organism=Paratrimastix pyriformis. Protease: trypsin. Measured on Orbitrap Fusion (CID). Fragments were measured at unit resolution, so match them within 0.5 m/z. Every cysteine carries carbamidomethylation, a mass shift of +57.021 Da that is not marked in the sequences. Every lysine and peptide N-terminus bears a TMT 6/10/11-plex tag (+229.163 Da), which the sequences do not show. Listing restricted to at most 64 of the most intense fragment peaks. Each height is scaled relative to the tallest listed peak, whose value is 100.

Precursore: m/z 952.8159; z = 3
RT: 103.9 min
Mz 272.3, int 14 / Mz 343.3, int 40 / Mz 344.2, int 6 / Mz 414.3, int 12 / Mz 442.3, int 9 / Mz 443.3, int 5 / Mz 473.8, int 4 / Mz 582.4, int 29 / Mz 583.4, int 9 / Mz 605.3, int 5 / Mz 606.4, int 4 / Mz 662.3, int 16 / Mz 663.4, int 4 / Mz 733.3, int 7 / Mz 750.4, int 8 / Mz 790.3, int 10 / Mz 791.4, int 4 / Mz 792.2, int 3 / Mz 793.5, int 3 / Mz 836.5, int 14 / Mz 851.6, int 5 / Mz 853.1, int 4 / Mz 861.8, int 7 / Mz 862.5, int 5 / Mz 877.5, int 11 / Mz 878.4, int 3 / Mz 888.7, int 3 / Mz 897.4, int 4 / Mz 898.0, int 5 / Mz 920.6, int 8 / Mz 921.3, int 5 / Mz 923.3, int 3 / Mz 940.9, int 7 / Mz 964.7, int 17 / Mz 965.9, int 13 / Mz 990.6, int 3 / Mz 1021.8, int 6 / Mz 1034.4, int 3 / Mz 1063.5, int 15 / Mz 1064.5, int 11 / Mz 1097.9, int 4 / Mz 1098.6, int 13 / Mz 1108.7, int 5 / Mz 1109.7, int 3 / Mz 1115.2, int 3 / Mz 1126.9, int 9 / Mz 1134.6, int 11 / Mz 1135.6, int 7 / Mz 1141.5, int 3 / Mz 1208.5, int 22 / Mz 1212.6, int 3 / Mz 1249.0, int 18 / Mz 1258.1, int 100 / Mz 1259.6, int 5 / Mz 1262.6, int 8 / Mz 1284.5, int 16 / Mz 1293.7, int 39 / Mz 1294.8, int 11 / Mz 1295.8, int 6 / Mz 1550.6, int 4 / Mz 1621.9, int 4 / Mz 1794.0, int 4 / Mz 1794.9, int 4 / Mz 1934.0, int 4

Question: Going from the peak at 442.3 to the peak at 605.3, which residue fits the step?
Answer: They sit 163.0 apart, and that matches tyrosine (Y) (residue mass 163.1).

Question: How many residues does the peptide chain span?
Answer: 30 amino acid residues.

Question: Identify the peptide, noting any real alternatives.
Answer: ALPAPATLGSGEGGGEGAAGESGAGYVAPR 99%

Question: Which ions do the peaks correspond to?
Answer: y2+ (272.3) | y3+ (343.3) | b2+ (414.3) | y4+ (442.3) | b4+ (582.4) | b4+ isotope (583.4) | y5+ (605.3) | y6+ (662.3) | y6+ isotope (663.4) | b6+ (750.4) | y8+ (790.3) | y8+ isotope (791.4) | b7+ (851.6) | b18-H2O++ (853.1) | y9+ (877.5) | y9+ isotope (878.4) | b19-H2O++ (888.7) | b8+ (964.7) | b21++ (990.6) | y11+ (1063.5) | y11+ isotope (1064.5) | b10+ (1108.7) | b10+ isotope (1109.7) | b25++ (1126.9) | y12+ (1134.6) | y12+ isotope (1135.6) | b26++ (1208.5) | y14+ (1262.6) | b19+ (1794.0) | b19+ isotope (1794.9)

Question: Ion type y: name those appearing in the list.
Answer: y2, y3, y4, y5, y6, y8, y9, y11, y12 and y14.